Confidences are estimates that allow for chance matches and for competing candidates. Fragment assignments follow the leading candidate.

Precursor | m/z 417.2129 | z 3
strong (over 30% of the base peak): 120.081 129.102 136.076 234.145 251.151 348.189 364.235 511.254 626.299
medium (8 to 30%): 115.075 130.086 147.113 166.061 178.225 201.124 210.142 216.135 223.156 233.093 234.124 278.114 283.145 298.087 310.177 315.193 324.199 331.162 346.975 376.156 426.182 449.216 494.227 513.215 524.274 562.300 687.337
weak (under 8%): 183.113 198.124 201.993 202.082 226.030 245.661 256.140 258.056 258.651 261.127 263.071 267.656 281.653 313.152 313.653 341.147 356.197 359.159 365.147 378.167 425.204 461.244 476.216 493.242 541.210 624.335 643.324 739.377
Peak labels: y1-H2O = 129.10 | y1-NH3 = 130.09 | imm(Y) = 136.08 | y1 = 147.11 | internal NS = 202.08 | y2-H2O = 216.14 | a2 = 223.16 | y2 = 234.15 | b2 = 251.15 | b4(2+) = 256.14 | internal LM(+15.99) = 261.13 | internal M(+15.99)D = 263.07 | internal YN = 278.11 | b5(2+) = 313.65 | y3-NH3 = 331.16 | y3 = 348.19 | b3 = 364.24 | internal YNS = 365.15 | internal LM(+15.99)D = 376.16 | y4-H2O = 493.24 | y4-NH3 = 494.23 | y4 = 511.25 | internal HLM(+15.99)D = 513.22 | b5-CH4SO = 562.30 | y5 = 624.34 | b5 = 626.30 | b6 = 739.38
Peptide candidates: {"LHLM(+15.99)DIYNSK": "99%"}
Formula: C55H88N14O17S | Calculated monoisotopic mass: 1248.6173 Da | Precursor mass error: -0.3 ppm | Bonds covered: 8 of 9 | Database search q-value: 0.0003 | Observed mass: 1248.617 Da

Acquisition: The sample comes from Plasmodium berghei ANKA. The study examines how the cGMP-dependent protein kinase PKG controls calcium signals in malaria parasites through its partner protein ICM1. Phosphoproteomic analysis in Plasmodium berghei gametocytes maps a densely phosphorylated ICM1 region whose phosphorylation depends on PKG activity. The protease used was trypsin. Instrument of acquisition: Orbitrap Fusion Lumos.